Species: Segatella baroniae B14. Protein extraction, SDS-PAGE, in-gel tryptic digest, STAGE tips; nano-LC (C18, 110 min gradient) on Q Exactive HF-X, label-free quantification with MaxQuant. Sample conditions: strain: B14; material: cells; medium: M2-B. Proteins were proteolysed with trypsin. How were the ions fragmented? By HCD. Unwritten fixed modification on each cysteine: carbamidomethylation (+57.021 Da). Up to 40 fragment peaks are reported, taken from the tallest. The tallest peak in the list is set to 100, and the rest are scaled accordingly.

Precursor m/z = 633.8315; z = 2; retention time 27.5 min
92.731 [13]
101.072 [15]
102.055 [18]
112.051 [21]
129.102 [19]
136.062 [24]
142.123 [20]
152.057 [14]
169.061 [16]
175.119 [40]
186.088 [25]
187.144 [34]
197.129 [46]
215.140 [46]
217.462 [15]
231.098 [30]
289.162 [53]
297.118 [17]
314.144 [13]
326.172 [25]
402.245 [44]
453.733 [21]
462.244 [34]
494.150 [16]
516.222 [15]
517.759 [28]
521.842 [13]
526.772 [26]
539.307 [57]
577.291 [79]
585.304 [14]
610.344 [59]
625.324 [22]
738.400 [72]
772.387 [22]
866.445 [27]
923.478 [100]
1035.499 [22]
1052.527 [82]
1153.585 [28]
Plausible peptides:
#1 ITEGQQAHINR (0.99)
Modified residues: none | Monoisotopic mass: 1265.6476 Da | Intensity explained: 78% | Cleavages seen: 9 of 10 | Measured neutral mass: 1265.648 Da | Stretches of unproven order: G4-Q5
Annotated peaks: immonium Q (101.072); immonium E (102.055); y1 (175.119); internal-GQ (186.088); a2 (187.144); b2-H2O (197.129); b2 (215.140); internal-TE (231.098); y2 (289.162); b3-H2O (326.172); y3 (402.245); y8-NH3^2 (453.733); y8^2 (462.244); y9-H2O^2 (517.759); y9^2 (526.772); y4 (539.307); y10^2 (577.291); y5 (610.344); parent-NH3^2 (625.324); y6 (738.400); y8 (923.478); y9-NH3 (1035.499); y9 (1052.527); y10 (1153.585)